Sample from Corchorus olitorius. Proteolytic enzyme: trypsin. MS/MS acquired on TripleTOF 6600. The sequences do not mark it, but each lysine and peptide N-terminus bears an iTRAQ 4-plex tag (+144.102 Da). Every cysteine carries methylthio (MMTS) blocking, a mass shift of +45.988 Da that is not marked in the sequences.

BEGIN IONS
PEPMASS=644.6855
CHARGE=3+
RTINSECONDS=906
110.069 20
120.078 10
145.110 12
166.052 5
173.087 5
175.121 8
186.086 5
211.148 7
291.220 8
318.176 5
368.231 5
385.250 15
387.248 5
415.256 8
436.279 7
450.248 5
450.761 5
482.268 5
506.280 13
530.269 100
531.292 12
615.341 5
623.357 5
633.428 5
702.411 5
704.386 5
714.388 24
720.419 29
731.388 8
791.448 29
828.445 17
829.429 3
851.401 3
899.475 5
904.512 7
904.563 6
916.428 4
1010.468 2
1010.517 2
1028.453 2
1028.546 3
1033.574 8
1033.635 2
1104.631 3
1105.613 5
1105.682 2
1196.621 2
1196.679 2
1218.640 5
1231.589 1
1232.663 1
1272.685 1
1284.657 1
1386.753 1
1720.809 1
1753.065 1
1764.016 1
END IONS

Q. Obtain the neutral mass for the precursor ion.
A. 1931.035 Da [(m/z − 1.00728) × 3].

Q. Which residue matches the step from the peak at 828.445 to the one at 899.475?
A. The residue mass of alanine (A) is 71.037, which matches the gap of 71.030.

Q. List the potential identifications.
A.
- AAQDIANAELAPTHPIR	0.99

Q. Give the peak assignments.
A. y1 +R 175.12, y3 +PI 385.25, y5 +TH 623.36, y6 +P 720.42, y7 +A 791.45, y9 +EL 1033.57, y10 +A 1104.63, y11 +N 1218.64, b4 530.27, b6 +IA 714.39, b7 +N 828.45, b8 +A 899.48, y3-NH3 368.23, y6-H2O 702.41, y12-NH3 1272.69, b9-H2O 1010.52, a3 387.25, internal-AN 186.09, Imm-H 110.07, whole tag 145.11